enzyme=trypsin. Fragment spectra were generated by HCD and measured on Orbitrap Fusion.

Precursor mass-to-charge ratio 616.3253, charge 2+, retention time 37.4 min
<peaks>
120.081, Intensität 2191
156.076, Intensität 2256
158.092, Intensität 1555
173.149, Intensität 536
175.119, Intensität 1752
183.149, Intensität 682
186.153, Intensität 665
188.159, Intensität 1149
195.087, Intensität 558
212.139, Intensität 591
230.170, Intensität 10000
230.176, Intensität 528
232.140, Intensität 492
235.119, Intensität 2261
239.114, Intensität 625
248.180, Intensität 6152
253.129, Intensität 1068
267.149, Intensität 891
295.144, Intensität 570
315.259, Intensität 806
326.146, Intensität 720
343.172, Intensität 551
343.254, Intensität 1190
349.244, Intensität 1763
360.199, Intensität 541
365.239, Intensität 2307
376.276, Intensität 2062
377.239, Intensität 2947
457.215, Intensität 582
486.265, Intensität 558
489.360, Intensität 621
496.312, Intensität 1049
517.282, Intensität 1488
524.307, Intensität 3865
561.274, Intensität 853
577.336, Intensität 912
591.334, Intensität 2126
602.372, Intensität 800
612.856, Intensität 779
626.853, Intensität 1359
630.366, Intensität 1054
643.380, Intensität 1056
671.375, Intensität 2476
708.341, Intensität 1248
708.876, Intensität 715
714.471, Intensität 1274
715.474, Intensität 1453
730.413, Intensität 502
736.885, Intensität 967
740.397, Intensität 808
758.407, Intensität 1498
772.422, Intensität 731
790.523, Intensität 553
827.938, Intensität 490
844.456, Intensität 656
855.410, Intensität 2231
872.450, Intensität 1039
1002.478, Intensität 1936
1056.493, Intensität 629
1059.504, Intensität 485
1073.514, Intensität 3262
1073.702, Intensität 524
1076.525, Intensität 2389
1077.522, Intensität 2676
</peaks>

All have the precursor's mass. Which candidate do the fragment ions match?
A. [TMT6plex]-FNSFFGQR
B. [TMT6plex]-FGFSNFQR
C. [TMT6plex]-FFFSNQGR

C
b and y ions matched: 5 for A, 3 for B and 11 for C.

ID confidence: 99%
Peak annotations: F immonium = 120.081 | y1-NH3+ = 158.092 | y1+ = 175.119 | intact tag = 230.170 | y2+ = 232.140 | y3-NH3+ = 343.172 | a1+ = 349.244 | y3+ = 360.199 | b1+ = 377.239 | y4-NH3+ = 457.215 | a2+ = 496.312 | b2+ = 524.307 | y5+ = 561.274 | a3+ = 643.380 | b3+ = 671.375 | y6+ = 708.341 | a4+ = 730.413 | b4-H2O+ = 740.397 | b4+ = 758.407 | a5+ = 844.456 | y7+ = 855.410 | b5+ = 872.450